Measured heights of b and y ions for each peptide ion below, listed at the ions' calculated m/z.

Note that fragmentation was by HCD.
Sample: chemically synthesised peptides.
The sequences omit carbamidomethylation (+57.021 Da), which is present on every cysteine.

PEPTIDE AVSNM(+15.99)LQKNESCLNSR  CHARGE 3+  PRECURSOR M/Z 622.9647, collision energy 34
736.341[999] y6,
979.426[819] y8,
649.309[629] y5,
171.113[619] b2,
848.891[609] y14++,
489.278[440] y4,
865.383[440] y7,
1107.521[420] y9,
376.194[400] y3,
554.264[250] y9++,
1235.580[220] y10,
609.793[210] b11++,
748.353[180] y12++,
674.836[170] y11++,
805.375[170] y13++,
175.119[160] y1,
262.151[130] y2,
258.145[120] b3,
1218.578[100] b11,
1348.664[100] y11,
618.294[90] y10++,
372.188[50] b4,
519.223[50] b5,
566.277[50] b10++,
760.366[50] b7,
898.425[50] y15++,
746.350[40] b13++,
325.158[30] y5++

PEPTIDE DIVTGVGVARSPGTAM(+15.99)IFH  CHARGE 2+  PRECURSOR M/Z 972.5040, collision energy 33
156.077[999] y1,
303.145[509] y2,
229.118[250] b2,
328.187[120] b3,
416.229[70] y3,
429.234[60] b4,
486.256[60] b5,
585.324[50] b6,
1055.584[50] b11,
642.346[40] b7,
968.552[40] b10,
563.265[20] y4,
680.346[20] y13++,
691.375[20] b15++,
741.414[20] b8,
764.893[20] b16++,
808.914[20] y16++,
858.448[20] y17++,
889.424[20] y8,
1203.594[20] y11,
1359.684[20] y13,
634.302[10] y5,
655.857[10] b14++,
758.390[10] y15++,
812.451[10] b9,
821.435[10] b17++,
914.991[10] y18++,
976.456[10] y9,
1132.557[10] y10,
1381.743[10] b15

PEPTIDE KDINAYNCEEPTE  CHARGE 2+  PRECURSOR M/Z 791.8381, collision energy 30
346.161[999] y3,
1237.515[350] b10,
249.108[270] y2,
705.357[120] b6,
542.293[100] b5,
1108.473[90] b9,
819.400[60] b7,
148.060[50] y1,
357.213[40] b3,
475.203[40] y4,
979.430[40] b8,
471.256[30] b4,
244.129[20] b2,
490.219[20] b8++,
410.203[10] b7++

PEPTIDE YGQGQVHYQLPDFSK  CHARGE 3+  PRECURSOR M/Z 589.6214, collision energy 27
802.397[999] y14++,
709.857[629] y12++,
593.293[220] y5,
773.886[210] y13++,
221.092[150] b2,
381.213[100] y3,
567.783[100] y9++,
997.499[90] y8,
617.317[80] y10++,
349.151[70] b3,
1134.558[60] y9,
147.113[50] y1,
234.145[50] y2,
706.377[50] y6,
834.436[40] y7,
297.150[30] y5++,
681.346[30] y11++,
770.358[30] b7,
587.786[10] b10++,
1061.480[10] b9,
1174.564[10] b10,
1233.626[10] y10